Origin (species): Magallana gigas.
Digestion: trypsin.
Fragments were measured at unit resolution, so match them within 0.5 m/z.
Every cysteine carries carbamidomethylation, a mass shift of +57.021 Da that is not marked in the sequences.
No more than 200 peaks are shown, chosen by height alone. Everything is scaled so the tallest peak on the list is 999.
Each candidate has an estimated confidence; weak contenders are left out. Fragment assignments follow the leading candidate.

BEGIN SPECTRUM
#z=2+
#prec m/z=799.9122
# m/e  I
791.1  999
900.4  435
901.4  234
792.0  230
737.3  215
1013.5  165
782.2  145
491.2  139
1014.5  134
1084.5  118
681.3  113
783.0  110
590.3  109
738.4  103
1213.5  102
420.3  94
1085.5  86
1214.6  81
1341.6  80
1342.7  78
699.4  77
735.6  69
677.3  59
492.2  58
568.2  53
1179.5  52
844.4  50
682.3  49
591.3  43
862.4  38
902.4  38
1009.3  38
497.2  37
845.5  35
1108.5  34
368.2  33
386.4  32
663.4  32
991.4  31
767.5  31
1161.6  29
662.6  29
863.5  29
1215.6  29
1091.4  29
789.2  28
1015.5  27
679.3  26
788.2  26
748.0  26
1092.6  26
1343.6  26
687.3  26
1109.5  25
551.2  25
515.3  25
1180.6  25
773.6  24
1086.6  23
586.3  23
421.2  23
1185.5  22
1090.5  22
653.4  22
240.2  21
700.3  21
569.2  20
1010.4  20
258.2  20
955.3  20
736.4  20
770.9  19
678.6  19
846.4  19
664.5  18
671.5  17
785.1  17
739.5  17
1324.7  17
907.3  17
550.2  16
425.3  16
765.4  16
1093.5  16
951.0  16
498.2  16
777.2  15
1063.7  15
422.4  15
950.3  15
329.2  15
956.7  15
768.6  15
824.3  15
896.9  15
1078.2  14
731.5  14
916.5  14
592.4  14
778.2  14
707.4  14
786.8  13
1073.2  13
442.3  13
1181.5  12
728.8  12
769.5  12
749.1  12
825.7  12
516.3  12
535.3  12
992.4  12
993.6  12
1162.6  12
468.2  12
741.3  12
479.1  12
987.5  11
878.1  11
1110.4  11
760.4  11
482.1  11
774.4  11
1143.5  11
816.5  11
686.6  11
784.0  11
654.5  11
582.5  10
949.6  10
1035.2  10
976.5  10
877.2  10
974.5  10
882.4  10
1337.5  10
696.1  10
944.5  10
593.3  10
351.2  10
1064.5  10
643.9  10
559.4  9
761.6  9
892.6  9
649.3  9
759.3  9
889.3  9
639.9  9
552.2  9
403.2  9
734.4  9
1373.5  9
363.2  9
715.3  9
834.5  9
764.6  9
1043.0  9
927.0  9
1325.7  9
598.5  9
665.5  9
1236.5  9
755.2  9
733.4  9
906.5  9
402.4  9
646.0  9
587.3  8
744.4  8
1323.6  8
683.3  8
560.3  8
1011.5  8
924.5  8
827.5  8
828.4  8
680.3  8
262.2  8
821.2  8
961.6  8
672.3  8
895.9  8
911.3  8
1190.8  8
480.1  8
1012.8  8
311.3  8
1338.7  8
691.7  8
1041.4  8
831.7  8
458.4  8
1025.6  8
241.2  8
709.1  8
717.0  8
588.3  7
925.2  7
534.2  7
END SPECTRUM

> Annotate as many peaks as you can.
y4 (420.3), y5 (491.2), y6 (590.3), y7 (737.3), y8 (900.4), y9 (1013.5), y10 (1084.5), y11 (1213.5), y12 (1341.6), y13^2 (735.6), b2 (258.2), b4 (515.3), b5 (586.3), b6 (699.4), b7 (862.4), b9 (1108.5), b10 (1179.5), b2-H2O (240.2), b3-H2O (368.2), b4-H2O (497.2), b5-H2O (568.2), b6-H2O (681.3), b7-H2O (844.4), b8-H2O (991.4), b9-H2O (1090.5), b9-NH3 (1091.4), b10-H2O (1161.6), precursor-H2O^2 (791.1), y4 M+1 (421.2), y5 M+1 (492.2), b5 M+1 (587.3), y6 M+1 (591.3), b6 M+1 (700.3), y7 M+1 (738.4), y8 M+1 (901.4), b8-H2O M+1 (992.4), y9 M+1 (1014.5), y10 M+1 (1085.5), b9 M+1 (1109.5), b10 M+1 (1180.6), y11 M+1 (1214.6), y12 M+1 (1342.7)

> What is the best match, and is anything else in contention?
  EKQEAIYFVAGTSR, 99%

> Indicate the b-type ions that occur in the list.
b2, b4, b5, b6, b7, b9 and b10.